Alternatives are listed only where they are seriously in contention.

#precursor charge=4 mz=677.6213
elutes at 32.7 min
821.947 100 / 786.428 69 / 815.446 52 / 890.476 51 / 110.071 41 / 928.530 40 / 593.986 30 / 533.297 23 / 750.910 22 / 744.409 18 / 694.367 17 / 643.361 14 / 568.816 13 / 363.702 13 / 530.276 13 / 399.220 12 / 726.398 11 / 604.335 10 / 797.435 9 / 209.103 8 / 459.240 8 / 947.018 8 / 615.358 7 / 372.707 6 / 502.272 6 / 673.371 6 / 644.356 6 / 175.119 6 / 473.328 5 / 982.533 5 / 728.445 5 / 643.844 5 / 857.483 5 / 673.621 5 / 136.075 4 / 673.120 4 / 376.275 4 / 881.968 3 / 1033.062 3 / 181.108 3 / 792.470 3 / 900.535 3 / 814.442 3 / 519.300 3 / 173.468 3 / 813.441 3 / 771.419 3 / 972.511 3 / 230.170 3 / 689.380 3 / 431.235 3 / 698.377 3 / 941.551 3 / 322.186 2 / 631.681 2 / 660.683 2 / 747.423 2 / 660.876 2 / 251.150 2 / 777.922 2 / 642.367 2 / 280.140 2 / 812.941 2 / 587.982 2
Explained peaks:
175.119	y1
431.235	y4
502.272	y5
615.358	y6
728.445	y7
857.483	y8
972.511	y9
643.844	y12(2+)
694.367	y13(2+)
750.910	y14(2+)
786.428	y15(2+)
821.947	y16(2+)
890.476	y17(2+)
593.986	y17(3+)
947.018	y18(2+)
631.681	y18(3+)
982.533	y19(2+)
1033.062	y20(2+)
459.240	b2
530.276	b3
643.361	b4
744.409	b5
815.446	b6
928.530	b7
533.297	b8(2+)
568.816	b9(2+)
604.335	b10(2+)
660.876	b11(2+)
660.683	b17(3+)
698.377	b18(3+)
777.922	y15-NH3(2+)
812.941	y16-H2O(2+)
881.968	y17-NH3(2+)
726.398	b5-H2O
797.435	b6-H2O
900.535	a7
673.120	parent-H2O(4+)
673.371	parent-NH3(4+)
181.108	int(HA-CO)
209.103	int(HA)
251.150	int(IH)
280.140	int(HAA)
322.186	int(AIH)
110.071	imm(H)
230.170	tag ion
673.621	parent-NH3(4+) M+1
813.441	y16-H2O(2+) M+1
Best candidate: [+229.1629]-NDALTAIHAALTASRDEILAANAR - secure
Elemental formula: C112[13C]4H196N35[15N]O38
Theoretical neutral mass: 2706.4616 Da
Precursor mass error: -2.0 ppm
Intensity explained: 89%
Bond coverage: 18 of 23
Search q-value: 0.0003
From protein: glutamate-5-semialdehyde dehydrogenase (CTHT_0051500, G0SDE5)
Residues the ladder does not order: N1-D2, A13-R15, A21-A23

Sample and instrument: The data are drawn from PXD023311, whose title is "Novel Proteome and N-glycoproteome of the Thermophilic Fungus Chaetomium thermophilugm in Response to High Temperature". The specimen is from Thermochaetoides thermophila. Recorded for this sample: strain: CGMCC 3.17990; material: mycelium; medium: CCM medium; time: 3 days growth; temperature: 30, 50 and 55 °C mixed in one TMT set; fraction: 4. Digestion protease: trypsin. Measured on Q Exactive Plus (HCD).